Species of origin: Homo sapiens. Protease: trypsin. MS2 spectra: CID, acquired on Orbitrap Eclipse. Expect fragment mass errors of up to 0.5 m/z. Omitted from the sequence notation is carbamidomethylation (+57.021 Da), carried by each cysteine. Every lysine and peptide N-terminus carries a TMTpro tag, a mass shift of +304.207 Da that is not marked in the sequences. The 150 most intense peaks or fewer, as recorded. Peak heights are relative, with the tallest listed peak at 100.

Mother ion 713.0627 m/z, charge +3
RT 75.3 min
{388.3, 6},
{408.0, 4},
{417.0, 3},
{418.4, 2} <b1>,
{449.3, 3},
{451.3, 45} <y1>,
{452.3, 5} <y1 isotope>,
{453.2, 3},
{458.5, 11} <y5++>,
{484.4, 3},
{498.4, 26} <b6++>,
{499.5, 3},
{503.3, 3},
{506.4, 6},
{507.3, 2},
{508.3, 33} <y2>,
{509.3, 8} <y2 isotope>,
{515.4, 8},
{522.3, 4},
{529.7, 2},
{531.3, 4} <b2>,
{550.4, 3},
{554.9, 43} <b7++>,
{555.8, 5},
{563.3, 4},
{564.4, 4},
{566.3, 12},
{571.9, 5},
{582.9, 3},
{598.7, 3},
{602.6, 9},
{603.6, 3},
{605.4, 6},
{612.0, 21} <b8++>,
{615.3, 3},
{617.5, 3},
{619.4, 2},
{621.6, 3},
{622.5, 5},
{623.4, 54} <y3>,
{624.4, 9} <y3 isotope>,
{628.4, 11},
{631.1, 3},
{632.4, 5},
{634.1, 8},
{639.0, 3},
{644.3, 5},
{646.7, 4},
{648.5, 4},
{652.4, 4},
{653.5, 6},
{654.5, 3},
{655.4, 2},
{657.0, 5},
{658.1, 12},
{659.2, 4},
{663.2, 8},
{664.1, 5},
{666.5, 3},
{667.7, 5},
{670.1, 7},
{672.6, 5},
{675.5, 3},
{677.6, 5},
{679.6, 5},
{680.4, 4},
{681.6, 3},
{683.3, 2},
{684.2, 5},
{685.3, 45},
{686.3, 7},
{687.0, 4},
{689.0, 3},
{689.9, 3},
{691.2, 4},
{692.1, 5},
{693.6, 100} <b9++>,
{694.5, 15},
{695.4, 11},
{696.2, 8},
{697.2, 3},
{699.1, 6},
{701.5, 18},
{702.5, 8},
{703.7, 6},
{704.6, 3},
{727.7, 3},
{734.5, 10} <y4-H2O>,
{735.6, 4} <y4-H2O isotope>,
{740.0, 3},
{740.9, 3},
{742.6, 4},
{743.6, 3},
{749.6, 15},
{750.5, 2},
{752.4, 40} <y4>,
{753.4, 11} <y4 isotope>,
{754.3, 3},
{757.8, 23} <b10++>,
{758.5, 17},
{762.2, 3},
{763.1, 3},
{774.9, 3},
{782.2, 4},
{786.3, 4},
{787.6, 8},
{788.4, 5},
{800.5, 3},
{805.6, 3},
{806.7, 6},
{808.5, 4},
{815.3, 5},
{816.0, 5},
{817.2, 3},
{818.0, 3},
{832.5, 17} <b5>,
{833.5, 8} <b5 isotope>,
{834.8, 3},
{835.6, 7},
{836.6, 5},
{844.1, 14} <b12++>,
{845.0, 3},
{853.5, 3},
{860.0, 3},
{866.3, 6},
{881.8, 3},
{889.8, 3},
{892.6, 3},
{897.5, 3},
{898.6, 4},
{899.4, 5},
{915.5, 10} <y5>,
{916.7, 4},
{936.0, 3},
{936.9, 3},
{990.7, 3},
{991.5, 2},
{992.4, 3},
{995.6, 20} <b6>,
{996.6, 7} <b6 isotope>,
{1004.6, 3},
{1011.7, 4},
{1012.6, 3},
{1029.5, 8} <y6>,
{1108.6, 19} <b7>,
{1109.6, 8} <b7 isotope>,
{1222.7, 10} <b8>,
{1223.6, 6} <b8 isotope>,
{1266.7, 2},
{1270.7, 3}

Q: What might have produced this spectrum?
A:
1. LIATEYLNYEDGK (confidence 0.99)